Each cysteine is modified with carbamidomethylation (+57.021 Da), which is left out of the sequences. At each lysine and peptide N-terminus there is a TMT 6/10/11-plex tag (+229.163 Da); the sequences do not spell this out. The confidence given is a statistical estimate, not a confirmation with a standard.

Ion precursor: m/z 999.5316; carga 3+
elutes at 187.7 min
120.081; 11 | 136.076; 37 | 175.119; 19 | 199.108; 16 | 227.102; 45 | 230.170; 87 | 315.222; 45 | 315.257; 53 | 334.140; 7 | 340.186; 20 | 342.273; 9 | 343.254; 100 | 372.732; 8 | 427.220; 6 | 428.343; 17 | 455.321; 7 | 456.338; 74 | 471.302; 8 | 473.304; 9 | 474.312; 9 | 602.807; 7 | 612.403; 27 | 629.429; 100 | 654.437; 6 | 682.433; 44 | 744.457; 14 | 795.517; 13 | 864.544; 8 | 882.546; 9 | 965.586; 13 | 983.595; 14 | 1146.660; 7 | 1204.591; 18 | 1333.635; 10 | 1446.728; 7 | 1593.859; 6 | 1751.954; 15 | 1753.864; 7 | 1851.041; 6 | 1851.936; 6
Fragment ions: y(1) at 175.119 | y(3) at 629.429 | y(3)++ at 315.222 | y(4) at 744.457 | y(4)++ at 372.732 | y(8) at 1204.591 | y(9) at 1333.635 | y(10) at 1446.728 | b(1) at 343.254 | b(2) at 456.338 | b(4) at 682.433 | b(5) at 795.517 | b(6) at 882.546 | b(7) at 983.595 | b(8) at 1146.660 | y(3)-NH3 at 612.403 | b(6)-H2O at 864.544 | b(7)-H2O at 965.586 | a(1) at 315.257 | a(2) at 428.343 | a(4) at 654.437 | int. PE-CO at 199.108 | int. PE at 227.102 | int. IPE at 340.186 | int. PEIS at 427.220 | int. PK at 455.321 | Imm-F at 120.081 | Imm-Y at 136.076 | cleaved tag at 230.170
First choice: IIPEISTYVGTFLEGCQDDPKR - 0.99
Mods: only the fixed ones; Elemental formula: C128[13C]8H216N30[15N]2O41S; Intensity explained: 90%; Cleavages seen: 13 of 21; Species: Mus musculus; Neutral mass: 2995.573 Da; Residues the ladder does not order: P3-E4, V9-F12, G15-D18, P20-K21

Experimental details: The sample material stems from Mus musculus. Sample conditions: strain: FVB; material: embryo lysate; time: embryonic day 11.5; extract: 4xS1m aptamer RNA pulldown, RNase A eluate. The proteins were cleaved with trypsin. Precursors were fragmented using HCD; instrument: LTQ Orbitrap Elite.